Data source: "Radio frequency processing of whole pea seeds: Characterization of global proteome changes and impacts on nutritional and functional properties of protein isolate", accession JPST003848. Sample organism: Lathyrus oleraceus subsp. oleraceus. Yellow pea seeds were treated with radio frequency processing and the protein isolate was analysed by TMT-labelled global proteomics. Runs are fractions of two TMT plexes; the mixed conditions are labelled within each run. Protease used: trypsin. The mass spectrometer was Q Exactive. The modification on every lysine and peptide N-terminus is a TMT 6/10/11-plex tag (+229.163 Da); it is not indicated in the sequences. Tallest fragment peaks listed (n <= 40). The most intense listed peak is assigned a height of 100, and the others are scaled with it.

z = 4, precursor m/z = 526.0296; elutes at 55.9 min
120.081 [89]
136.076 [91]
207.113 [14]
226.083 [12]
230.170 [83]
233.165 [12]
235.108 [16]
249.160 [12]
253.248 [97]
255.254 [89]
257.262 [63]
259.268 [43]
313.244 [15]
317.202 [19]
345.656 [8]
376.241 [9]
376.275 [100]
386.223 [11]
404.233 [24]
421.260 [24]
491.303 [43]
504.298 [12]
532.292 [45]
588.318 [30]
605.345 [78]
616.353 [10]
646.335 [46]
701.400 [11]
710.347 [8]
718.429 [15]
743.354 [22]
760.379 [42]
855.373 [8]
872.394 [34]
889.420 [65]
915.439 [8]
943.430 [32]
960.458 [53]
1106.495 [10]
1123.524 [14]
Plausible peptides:
1. SSQNNEAYLFINDK (0.99)
Formula: C87[13C]8H147N21[15N]2O30
Explained intensity: 71%
Bonds covered: 12 of 13
Source protein: Albumin-2 (P08688)
Protein positions: 13-26
Observed mass: 2100.089 Da
Order not shown by the fragments: L9-F10
What each peak is: 120.081 imm. F, 136.076 imm. Y, 207.113 internal-AY-CO, 230.170 tag ion, 235.108 internal-AY, 317.202 b1, 376.241 a2, 376.275 y1, 386.223 b2-H2O, 404.233 b2, 491.303 y2, 504.298 a3, 532.292 b3, 588.318 y3-NH3, 605.345 y3, 646.335 b4, 701.400 y4-NH3, 718.429 y4, 743.354 b5-NH3, 760.379 b5, 872.394 b6-NH3, 889.420 b6, 943.430 b7-NH3, 960.458 b7, 1106.495 b8-NH3, 1123.524 b8